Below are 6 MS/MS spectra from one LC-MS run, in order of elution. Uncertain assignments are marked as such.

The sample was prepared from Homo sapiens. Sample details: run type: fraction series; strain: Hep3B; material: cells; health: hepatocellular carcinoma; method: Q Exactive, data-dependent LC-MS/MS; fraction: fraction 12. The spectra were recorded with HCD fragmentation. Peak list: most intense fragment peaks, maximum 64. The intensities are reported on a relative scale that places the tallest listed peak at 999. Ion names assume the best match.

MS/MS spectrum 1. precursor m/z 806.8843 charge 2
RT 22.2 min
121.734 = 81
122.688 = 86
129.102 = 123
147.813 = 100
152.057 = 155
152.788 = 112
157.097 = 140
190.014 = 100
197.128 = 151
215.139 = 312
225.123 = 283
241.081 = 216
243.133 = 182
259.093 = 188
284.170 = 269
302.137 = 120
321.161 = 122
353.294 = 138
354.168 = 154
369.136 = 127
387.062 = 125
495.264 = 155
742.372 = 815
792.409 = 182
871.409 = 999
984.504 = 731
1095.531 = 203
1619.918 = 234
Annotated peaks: 129.102 (y1-H2O), 215.139 (a2), 225.123 (b2-H2O), 241.081 (internal-EE-H2O), 243.133 (b2), 259.093 (internal-EE), 284.170 (y2), 354.168 (b3-H2O), 742.372 (b6), 871.409 (b7), 984.504 (y8), 1095.531 (y9-NH3)
Candidate: ELEEQLEN[+0.9840]ETLHK (highly likely, 90%)
Precursor error: -5.4 ppm | Bonds covered: 5 of 12 | Protein match: Shootin-1 (SHTN1, A0MZ66)

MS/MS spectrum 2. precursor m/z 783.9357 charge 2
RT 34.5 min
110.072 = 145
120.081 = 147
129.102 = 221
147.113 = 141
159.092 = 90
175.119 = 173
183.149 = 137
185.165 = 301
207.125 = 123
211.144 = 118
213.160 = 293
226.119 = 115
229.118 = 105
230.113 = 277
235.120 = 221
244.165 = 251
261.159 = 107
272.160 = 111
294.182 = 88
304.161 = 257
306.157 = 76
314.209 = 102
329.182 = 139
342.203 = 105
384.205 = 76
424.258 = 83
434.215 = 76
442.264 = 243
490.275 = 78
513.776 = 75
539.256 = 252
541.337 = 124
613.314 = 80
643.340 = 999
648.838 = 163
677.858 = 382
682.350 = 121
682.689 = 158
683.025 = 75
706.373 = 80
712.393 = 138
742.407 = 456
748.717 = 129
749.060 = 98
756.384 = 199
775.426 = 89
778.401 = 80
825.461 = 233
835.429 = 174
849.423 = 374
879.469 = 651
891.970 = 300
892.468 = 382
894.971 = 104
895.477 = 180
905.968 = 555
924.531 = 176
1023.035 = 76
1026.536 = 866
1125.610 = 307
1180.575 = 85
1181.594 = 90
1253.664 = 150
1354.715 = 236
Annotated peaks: 110.072 (immonium H), 120.081 (immonium F), 175.119 (y1), 183.149 (internal-PL-CO), 185.165 (a2), 211.144 (internal-PL), 213.160 (b2), 230.113 (internal-TQ), 304.161 (y2), 314.209 (b3), 329.182 (internal-TQV), 384.205 (internal-VFH), 424.258 (b4-H2O), 442.264 (b4), 513.776 (y8++), 541.337 (b5), 643.340 (y5), 677.858 (y11++), 742.407 (y6), 775.426 (prec-NH3++), 825.461 (b7), 879.469 (y7), 924.531 (b8), 1026.536 (y8), 1125.610 (y9), 1253.664 (y10), 1354.715 (y11)
Candidate: VITQVFHVPLEER (almost certain, 99%)
Precursor error: +0.2 ppm | Bonds covered: 9 of 12 | Protein match: Vigilin (HDLBP, Q00341)

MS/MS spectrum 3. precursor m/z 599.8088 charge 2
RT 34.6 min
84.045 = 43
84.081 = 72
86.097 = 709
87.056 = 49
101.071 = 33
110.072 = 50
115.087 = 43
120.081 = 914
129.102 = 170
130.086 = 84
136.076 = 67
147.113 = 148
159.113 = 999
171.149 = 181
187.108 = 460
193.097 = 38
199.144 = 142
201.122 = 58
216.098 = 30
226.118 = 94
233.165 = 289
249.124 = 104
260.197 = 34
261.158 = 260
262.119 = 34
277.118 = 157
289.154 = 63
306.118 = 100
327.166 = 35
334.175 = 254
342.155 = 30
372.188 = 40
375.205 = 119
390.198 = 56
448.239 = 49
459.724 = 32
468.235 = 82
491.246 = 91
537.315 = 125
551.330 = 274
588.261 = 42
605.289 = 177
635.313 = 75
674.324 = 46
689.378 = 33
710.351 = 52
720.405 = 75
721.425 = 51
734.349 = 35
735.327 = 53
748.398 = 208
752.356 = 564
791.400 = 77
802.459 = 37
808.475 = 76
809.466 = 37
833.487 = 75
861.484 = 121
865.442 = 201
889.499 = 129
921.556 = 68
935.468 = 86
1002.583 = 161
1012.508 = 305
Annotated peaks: 84.045 (immonium E-H2O), 84.081 (immonium K-NH3), 86.097 (immonium L/I), 87.056 (immonium N), 120.081 (immonium F), 129.102 (y1-H2O), 130.086 (y1-NH3), 147.113 (y1), 159.113 (a2), 187.108 (b2), 216.098 (internal-NT), 261.158 (y2), 262.119 (internal-FN), 334.175 (b3), 372.188 (y3-H2O), 390.198 (y3), 491.246 (y4), 588.261 (y5-NH3), 605.289 (y5), 734.349 (y6-H2O), 735.327 (y6-NH3), 752.356 (y6), 865.442 (y7), 1012.508 (y8)
Candidate: SVFLFNTENK (almost certain, 99%)
Precursor error: +0.0 ppm | Bonds covered: 8 of 9 | Protein match: Isopentenyl-diphosphate Delta-isomerase 1 (IDI1, Q13907)
Looks chimeric with: YRDTVLLPQTSFPMK (3+, m/z 599.32): 375.205 (y3), 635.313 (b5), 710.351 (y6), 748.398 (b6), 861.484 (b7), 935.468 (y8)

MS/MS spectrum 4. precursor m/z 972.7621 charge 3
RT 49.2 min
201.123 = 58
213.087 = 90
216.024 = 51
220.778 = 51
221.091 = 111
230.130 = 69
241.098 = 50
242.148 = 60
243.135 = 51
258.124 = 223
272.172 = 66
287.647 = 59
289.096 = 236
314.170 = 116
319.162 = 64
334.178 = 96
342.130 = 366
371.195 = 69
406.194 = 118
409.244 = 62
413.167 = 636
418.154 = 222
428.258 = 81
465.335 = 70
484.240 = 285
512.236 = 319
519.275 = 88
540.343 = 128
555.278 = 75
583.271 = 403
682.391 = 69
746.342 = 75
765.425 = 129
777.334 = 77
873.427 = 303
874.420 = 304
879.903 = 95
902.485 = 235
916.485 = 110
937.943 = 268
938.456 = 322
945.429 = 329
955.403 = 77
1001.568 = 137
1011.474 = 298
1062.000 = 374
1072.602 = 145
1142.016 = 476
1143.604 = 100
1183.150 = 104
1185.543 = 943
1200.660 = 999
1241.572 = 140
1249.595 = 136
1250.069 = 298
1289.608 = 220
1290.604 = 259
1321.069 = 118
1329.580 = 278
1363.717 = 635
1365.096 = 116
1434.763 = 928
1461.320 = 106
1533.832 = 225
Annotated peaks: 230.130 (a2), 242.148 (internal-AAV), 258.124 (b2), 272.172 (y2), 418.154 (b3), 873.427 (y15++), 937.943 (y16++), 1011.474 (y17++), 1062.000 (y18++), 1142.016 (y19++), 1185.543 (y20++), 1321.069 (y22-NH3++), 1329.580 (y22++), 1365.096 (y23++)
Candidate: WAC[+57.0215]QSC[+57.0215]TFENEAAAVLC[+57.0215]SIC[+57.0215]ERPR with an M+1 precursor (highly likely, 90%)
Bonds covered: 10 of 23 | Protein match: E3 ubiquitin-protein ligase RNF31 (RNF31, Q96EP0)

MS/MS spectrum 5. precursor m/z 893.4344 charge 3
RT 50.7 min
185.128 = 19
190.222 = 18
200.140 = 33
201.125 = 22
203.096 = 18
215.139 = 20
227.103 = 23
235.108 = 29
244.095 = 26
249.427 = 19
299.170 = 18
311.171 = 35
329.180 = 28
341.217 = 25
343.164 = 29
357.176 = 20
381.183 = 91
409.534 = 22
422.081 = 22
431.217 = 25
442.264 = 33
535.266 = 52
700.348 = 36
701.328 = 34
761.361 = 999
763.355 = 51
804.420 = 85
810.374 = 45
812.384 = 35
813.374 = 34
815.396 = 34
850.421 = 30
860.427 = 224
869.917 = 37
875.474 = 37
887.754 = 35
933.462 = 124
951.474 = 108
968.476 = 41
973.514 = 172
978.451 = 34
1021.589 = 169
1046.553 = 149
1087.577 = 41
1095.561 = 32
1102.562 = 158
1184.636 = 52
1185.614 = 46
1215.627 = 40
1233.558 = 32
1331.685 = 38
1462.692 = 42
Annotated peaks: 201.125 (internal-SL), 215.139 (b2), 227.103 (internal-PE), 311.171 (b3-H2O), 329.180 (b3), 357.176 (internal-NLE), 381.183 (y6++), 442.264 (b4), 535.266 (y4), 700.348 (b6), 761.361 (y6), 850.421 (y15++), 860.427 (y7), 973.514 (y8), 978.451 (b8), 1102.562 (y9), 1215.627 (y10)
Candidate: LTNLEEFMAANNNLELVPESLC[+57.0215]R with an M+1 precursor (less likely, 25%); else LTNLEEFMAAN[+0.9840]NNLELVPESLC[+57.0215]R (less likely, 25%); else LTNLEEFMAANN[+0.9840]NLELVPESLC[+57.0215]R (less likely, 20%); else LTNLEEFMAANNN[+0.9840]LELVPESLC[+57.0215]R (less likely, 20%)
Protein match: Protein flightless-1 homolog (FLII, Q13045)

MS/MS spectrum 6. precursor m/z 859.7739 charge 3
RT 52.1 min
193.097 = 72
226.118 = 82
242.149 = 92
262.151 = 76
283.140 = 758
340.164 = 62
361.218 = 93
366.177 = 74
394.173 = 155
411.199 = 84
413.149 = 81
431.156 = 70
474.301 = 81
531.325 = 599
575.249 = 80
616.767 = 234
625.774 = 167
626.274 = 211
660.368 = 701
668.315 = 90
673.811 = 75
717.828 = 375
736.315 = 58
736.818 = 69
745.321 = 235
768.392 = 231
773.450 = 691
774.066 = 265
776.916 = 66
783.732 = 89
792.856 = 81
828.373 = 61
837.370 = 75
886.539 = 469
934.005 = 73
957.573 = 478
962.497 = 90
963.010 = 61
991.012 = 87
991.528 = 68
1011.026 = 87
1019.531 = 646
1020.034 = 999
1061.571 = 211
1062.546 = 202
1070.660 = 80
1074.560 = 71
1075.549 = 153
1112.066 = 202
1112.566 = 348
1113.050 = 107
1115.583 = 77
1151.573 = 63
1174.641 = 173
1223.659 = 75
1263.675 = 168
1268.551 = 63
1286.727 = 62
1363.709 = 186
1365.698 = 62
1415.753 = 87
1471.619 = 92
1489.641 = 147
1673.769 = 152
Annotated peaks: 226.118 (internal-GAP), 262.151 (y2), 283.140 (internal-PGQ), 340.164 (internal-PGQG), 361.218 (y3), 394.173 (b5-NH3), 411.199 (b5), 474.301 (y4), 531.325 (y5), 660.368 (y6), 745.321 (b17-NH3++), 773.450 (y7), 774.066 (y24+++), 776.916 (y14++), 837.370 (b19-NH3++), 886.539 (y8), 934.005 (y18++), 957.573 (y9), 962.497 (y19++), 991.012 (y20++), 1011.026 (y21-NH3++), 1019.531 (y21++), 1020.034 (y21++ isotope), 1070.660 (y10), 1074.560 (y22-H2O++), 1112.066 (y23++), 1112.566 (y23++ isotope), 1151.573 (y24-H2O++), 1286.727 (y12), 1415.753 (y13), 1489.641 (b17-NH3), 1673.769 (b19-NH3)
Candidate: QGAPGQGGGGGLSHEDTLALLEGLVSR with an M+1 precursor (highly likely, 90%)
Bonds covered: 19 of 26 | Protein match: SUN domain-containing protein 2 (SUN2, Q9UH99)